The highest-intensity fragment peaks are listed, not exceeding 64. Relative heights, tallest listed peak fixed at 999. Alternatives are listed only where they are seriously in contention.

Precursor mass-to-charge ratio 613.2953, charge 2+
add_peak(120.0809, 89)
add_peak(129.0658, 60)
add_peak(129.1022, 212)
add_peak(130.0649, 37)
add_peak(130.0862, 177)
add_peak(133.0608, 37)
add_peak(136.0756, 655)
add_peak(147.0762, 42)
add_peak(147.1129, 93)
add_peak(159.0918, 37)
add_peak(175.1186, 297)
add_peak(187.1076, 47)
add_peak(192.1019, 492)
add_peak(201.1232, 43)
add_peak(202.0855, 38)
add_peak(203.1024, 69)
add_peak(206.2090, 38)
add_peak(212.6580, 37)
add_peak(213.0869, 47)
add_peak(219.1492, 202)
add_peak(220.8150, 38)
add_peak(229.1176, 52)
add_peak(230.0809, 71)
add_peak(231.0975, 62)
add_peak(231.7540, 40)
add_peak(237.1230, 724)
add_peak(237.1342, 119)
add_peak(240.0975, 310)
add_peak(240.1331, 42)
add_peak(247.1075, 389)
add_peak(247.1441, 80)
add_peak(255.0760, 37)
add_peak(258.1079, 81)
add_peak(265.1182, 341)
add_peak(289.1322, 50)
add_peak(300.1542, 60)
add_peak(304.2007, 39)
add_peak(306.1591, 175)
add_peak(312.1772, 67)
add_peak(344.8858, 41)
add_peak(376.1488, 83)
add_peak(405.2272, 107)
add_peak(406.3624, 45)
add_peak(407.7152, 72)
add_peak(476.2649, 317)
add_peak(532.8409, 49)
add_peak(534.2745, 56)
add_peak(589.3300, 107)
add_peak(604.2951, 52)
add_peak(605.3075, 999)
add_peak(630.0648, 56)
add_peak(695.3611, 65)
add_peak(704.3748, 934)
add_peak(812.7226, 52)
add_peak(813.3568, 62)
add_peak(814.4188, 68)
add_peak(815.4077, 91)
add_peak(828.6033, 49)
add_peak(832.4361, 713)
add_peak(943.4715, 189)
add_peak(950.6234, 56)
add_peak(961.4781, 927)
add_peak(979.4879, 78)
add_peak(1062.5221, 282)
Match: YTEQVEAVMR - confident
Modifications: none
Chemical formula: C52H84N14O18S
Identified fragments:
ion	m/z
Imm-Y	136.0756
y1	175.1186
int VE-CO	201.1232
int TE-CO	203.1024
int TE-H2O	213.0869
int VE	229.1176
int TE	231.0975
a2	237.1230
int EQ-H2O	240.0975
b2-H2O	247.1075
int EQ	258.1079
b2	265.1182
y2-NH3	289.1322
int VEA	300.1542
y2	306.1591
b3-H2O	376.1488
y3	405.2272
y7-H2O^2+	407.7152
y4	476.2649
precursor-H2O^2+	604.2951
y5	605.3075
y6	704.3748
y7-H2O	814.4188
y7-NH3	815.4077
y7	832.4361
y8-H2O	943.4715
y8	961.4781
y9	1062.5221

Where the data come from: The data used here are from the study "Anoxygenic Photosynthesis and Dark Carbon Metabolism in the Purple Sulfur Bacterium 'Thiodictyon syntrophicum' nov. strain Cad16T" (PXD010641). Sample species: Candidatus Thiodictyon syntrophicum str. Cad16. Sample conditions: strain: Cad16T; genome: GCA_002813775.1; material: cells from in situ dialysis bag culture; medium: autotrophic Pfennig's medium II; setting: Lake Cadagno chemocline, in situ. Digestion: trypsin. Which instrument and fragmentation? Q Exactive and HCD.